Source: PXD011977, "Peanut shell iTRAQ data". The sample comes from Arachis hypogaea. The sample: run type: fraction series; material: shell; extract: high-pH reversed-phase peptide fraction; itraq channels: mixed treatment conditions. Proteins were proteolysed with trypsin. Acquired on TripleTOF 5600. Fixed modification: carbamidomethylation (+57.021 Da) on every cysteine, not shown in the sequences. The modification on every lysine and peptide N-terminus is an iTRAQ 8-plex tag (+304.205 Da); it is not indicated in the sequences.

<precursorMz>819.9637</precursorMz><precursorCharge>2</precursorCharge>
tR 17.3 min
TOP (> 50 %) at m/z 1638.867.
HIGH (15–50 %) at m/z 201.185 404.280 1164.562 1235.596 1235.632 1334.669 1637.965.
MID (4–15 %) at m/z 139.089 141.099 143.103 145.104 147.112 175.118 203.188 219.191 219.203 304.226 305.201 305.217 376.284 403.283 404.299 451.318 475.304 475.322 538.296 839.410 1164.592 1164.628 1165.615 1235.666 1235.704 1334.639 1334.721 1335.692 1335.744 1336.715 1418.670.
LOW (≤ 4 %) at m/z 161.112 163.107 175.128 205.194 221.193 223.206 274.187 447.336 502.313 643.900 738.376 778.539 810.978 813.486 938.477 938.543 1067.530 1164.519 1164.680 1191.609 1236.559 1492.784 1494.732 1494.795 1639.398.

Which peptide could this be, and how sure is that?
VAPEVTAEYTVR (confident, 99%)

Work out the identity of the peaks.
y1 175.118, y2 274.187, y4 538.296, y6 738.376, y7 839.410, y8 938.477, y9 1067.530, y10 1164.592, y11 1235.632, b1 404.280, b2 475.322, a1 376.284